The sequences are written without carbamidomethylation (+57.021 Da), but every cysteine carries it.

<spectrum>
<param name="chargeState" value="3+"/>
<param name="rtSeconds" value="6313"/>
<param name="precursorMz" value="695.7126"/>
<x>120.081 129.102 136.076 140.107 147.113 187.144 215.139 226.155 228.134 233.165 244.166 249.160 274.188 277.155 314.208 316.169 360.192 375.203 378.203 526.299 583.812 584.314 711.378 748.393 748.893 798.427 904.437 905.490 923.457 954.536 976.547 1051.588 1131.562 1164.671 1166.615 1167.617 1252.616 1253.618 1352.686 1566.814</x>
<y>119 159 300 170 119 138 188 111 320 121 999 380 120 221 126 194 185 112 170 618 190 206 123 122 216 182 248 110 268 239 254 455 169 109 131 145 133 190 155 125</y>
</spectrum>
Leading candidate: LYTLVLTDPDAPSRK(+56.03)DPK
Confidence: 0.25
Lower-ranked matches: LYTLVLTDDPAPSRK(+56.03)DPK (confidence 0.10)
Two adjacent residues could be the other way round.
Peak identities (first sequence): 129.102 = y1-H2O; 136.076 = Imm-Y; 147.113 = y1; 226.155 = y2-H2O; 244.166 = y2; 249.160 = a2; 277.155 = b2; 314.208 = int. TLV; 360.192 = b3-H2O; 378.203 = b3; 583.812 = y10^2; 584.314 = y10^2 M+1; 748.393 = y13^2; 748.893 = y13^2 M+1; 954.536 = y8; 1166.615 = y10; 1167.617 = y10 M+1

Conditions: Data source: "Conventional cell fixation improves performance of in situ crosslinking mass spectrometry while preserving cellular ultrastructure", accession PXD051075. Species listed for the study: Escherichia coli and Homo sapiens. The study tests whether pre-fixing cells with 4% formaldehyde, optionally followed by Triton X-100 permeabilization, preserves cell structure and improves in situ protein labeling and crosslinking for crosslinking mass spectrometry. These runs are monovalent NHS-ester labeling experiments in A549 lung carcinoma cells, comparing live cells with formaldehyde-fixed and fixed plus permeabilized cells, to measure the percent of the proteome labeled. Sample details: strain: A549; material: cells; treatment: no fixation; dose: 1 mM labeling reagent; time: 30 min labeling; medium: Ham's F-12K with 10% FBS. Enzyme used for proteolysis: trypsin. Mass spectrometer: Orbitrap Eclipse. Fragmentation method: HCD.